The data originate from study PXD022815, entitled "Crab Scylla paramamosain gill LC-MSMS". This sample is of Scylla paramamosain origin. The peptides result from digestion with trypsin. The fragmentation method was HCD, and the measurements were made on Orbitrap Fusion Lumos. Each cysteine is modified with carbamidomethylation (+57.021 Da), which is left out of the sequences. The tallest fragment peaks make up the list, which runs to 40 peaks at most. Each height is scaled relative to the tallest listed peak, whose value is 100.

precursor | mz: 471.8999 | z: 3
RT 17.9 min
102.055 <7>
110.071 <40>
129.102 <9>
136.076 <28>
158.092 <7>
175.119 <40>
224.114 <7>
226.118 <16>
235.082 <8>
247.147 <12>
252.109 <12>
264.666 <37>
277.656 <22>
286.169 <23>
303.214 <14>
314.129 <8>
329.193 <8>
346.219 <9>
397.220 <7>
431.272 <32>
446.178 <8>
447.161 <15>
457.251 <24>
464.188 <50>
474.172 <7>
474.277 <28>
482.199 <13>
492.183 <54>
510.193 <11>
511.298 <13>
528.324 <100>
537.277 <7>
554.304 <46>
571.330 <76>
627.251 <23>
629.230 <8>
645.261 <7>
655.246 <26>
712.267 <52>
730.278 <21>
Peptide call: EENHYGIPQK[Carbamyl]R
Assignment confidence: highly likely, 90%
Modifications: carbamylation on K10; Molecular formula: C60H92N20O20; Bonds covered: 6 of 10; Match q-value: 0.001; Protein match: Small ribosomal subunit protein RACK1 (O3P69_009504, A0A068CA57); Precursor neutral mass: 1412.678 Da
Annotated peaks:
y1 175.119
y2 346.219
y3 474.277
y4 571.330
y4^2+ 286.169
b4 510.193
b6 730.278
y1-NH3 158.092
y2-NH3 329.193
y3-NH3 457.251
y4-NH3 554.304
y4-NH3^2+ 277.656
b4-H2O 492.183
b5-H2O 655.246
b6-H2O 712.267
a1 102.055
a4 482.199
internal NH-CO 224.114
internal PQ 226.118
internal NH 252.109
internal PQK[Carbamyl] 397.220
imm(H) 110.071
imm(Y) 136.076